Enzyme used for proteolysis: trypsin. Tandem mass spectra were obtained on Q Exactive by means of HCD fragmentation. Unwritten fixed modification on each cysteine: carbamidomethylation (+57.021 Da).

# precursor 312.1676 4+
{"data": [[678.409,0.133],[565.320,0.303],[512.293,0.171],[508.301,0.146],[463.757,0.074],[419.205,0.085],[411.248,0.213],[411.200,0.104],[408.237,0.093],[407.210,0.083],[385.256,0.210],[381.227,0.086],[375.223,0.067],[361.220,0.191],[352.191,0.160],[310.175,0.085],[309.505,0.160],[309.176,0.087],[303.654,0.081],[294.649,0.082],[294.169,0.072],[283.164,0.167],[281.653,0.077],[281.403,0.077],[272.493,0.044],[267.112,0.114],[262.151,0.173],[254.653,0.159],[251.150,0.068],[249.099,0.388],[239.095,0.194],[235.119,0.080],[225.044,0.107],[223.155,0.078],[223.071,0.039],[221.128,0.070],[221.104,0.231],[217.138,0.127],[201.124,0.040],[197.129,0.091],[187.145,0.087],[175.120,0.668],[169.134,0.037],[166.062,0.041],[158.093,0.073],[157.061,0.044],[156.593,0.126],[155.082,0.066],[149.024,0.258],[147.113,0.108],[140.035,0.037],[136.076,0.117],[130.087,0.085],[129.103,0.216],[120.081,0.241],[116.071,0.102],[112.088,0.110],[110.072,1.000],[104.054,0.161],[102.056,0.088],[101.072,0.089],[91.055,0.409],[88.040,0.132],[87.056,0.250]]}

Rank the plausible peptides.
NSTQHLGPVHR
Probability correct: 0.99

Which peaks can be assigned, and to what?
y1+ 175.120 | y2++ 156.593 | y3+ 411.248 | y4+ 508.301 | y4++ 254.653 | y5+ 565.320 | y5++ 283.164 | y6+ 678.409 | y7++ 408.237 | y7+++ 272.493 | y1-NH3+ 158.093 | y2-H2O+ 294.169 | y8-NH3++ 463.757 | a1+ 87.056 | imm(Q) 101.072 | imm(H) 110.072 | imm(R-NH3) 112.088

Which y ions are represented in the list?
y1, y2, y3, y4, y5, y6 and y7.

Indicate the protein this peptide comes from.
Nck-associated protein 1-like (Nckap1l, Q8K1X4), residues 69 to 79.

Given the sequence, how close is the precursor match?
Theoretical m/z 312.1666; mass error +3.1 ppm.

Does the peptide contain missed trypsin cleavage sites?
The peptide contains none.